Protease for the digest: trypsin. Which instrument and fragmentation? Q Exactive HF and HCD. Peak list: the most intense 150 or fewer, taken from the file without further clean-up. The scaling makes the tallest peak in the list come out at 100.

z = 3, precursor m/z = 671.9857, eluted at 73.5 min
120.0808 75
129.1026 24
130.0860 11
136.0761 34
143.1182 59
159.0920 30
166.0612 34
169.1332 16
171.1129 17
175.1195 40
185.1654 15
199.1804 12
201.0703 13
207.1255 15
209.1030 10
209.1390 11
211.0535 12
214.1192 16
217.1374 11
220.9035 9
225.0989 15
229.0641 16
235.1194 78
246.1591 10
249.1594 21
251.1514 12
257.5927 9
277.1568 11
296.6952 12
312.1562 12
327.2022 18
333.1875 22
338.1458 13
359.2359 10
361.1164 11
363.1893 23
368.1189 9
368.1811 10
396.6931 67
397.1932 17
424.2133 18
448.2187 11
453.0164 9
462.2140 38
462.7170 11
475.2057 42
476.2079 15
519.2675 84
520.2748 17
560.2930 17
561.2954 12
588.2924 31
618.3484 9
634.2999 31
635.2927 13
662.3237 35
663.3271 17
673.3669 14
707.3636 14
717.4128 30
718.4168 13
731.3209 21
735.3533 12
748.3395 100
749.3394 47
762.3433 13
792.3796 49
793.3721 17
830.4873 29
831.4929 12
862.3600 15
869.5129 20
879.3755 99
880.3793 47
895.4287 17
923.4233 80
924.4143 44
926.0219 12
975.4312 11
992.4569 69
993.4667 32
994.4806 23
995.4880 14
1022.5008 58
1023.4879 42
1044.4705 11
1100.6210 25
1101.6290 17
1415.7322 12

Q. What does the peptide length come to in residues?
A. 17 residues long.

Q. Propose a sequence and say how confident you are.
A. AHEHIFGMVLMNDWSAR (very high)

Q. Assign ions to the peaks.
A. 120.0808 [imm F], 159.0920 [imm W], 175.1195 [y1], 209.1030 [b2], 246.1591 [y2], 251.1514 [int. HI], 333.1875 [y3], 338.1458 [b3], 361.1164 [int. MND], 368.1811 [b6++], 396.6931 [b7++], 397.1932 [b7++ isotope], 462.2140 [b8++], 462.7170 [b8++ isotope], 475.2057 [b4], 476.2079 [b4 isotope], 519.2675 [y4], 520.2748 [y4 isotope], 560.2930 [a5], 561.2954 [a5 isotope], 588.2924 [b5], 634.2999 [y5], 707.3636 [a6], 731.3209 [y6-NH3], 735.3533 [b6], 748.3395 [y6], 749.3394 [y6 isotope], 792.3796 [b7], 862.3600 [y7-NH3], 879.3755 [y7], 880.3793 [y7 isotope], 895.4287 [a8], 923.4233 [b8], 975.4312 [y8-NH3], 992.4569 [y8], 993.4667 [y8 isotope], 1022.5008 [b9]